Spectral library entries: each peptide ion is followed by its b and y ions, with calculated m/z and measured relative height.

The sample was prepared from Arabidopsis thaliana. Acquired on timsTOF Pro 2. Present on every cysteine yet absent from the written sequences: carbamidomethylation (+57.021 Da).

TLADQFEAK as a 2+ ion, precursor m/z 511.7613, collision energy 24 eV
494.261 = 728 = y4; 529.262 = 832 = b5; 622.320 = 888 = y5; 676.330 = 1000 = b6; 737.346 = 560 = y6; 805.373 = 816 = b7; 808.384 = 952 = y7; 921.468 = 704 = y8

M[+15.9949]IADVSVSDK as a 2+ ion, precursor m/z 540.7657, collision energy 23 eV
349.172 = 1000 = y3; 447.191 = 913 = b4; 535.272 = 558 = y5; 634.341 = 384 = y6; 749.368 = 435 = y7; 820.405 = 906 = y8; 933.489 = 384 = y9

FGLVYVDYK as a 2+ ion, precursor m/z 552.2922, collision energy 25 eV
318.181 = 868 = b3; 524.271 = 719 = y4; 679.381 = 397 = b6; 687.335 = 1000 = y5; 786.403 = 628 = y6; 794.408 = 868 = b7; 899.487 = 570 = y7; 956.509 = 587 = y8

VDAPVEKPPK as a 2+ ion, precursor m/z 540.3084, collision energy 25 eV
286.140 = 907 = b3; 341.218 = 669 = y3; 469.313 = 873 = y4; 598.356 = 881 = y5; 697.424 = 1000 = y6; 794.477 = 831 = y7; 836.451 = 873 = b8; 865.514 = 975 = y8
980.541 = 508 = y9

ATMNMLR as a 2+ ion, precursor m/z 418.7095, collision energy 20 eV
288.203 = 540 = y2; 419.243 = 873 = y3; 533.286 = 873 = y4; 549.216 = 1000 = b5; 662.300 = 690 = b6; 664.327 = 920 = y5; 765.375 = 707 = y6

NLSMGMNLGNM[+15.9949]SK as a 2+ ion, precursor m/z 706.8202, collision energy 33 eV
552.245 = 992 = y5; 634.269 = 423 = b6; 665.329 = 531 = y6; 779.372 = 369 = y7; 861.396 = 738 = b8; 910.412 = 946 = y8; 967.434 = 631 = y9; 1098.474 = 1000 = y10
1185.506 = 731 = y11

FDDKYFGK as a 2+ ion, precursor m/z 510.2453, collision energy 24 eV
351.203 = 1000 = y3; 514.266 = 819 = y4; 642.361 = 543 = y5; 669.288 = 586 = b5; 757.388 = 78 = y6; 816.356 = 457 = b6; 872.415 = 414 = y7; 873.378 = 612 = b7

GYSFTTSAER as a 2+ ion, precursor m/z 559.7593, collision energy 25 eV
304.162 = 917 = y2; 308.124 = 1000 = b3; 462.231 = 642 = y4; 563.278 = 745 = y5; 664.326 = 779 = y6; 811.394 = 400 = y7; 898.427 = 441 = y8

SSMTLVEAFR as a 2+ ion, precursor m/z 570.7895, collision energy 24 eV
522.267 = 355 = y4; 621.336 = 1000 = y5; 734.420 = 302 = y6; 835.467 = 639 = y7; 966.508 = 562 = y8

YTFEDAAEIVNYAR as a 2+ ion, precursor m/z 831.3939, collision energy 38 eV
523.262 = 482 = y4; 541.229 = 518 = b4; 622.331 = 664 = y5; 656.256 = 569 = b5; 727.293 = 555 = b6; 735.415 = 562 = y6; 798.330 = 423 = b7; 864.457 = 431 = y7
935.495 = 445 = y8; 1006.532 = 832 = y9; 1121.559 = 1000 = y10; 1250.601 = 394 = y11; 1397.670 = 701 = y12

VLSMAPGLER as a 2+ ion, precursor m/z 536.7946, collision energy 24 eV
502.269 = 626 = b5; 571.320 = 662 = y5; 642.357 = 561 = y6; 773.397 = 518 = y7; 860.429 = 1000 = y8; 973.514 = 482 = y9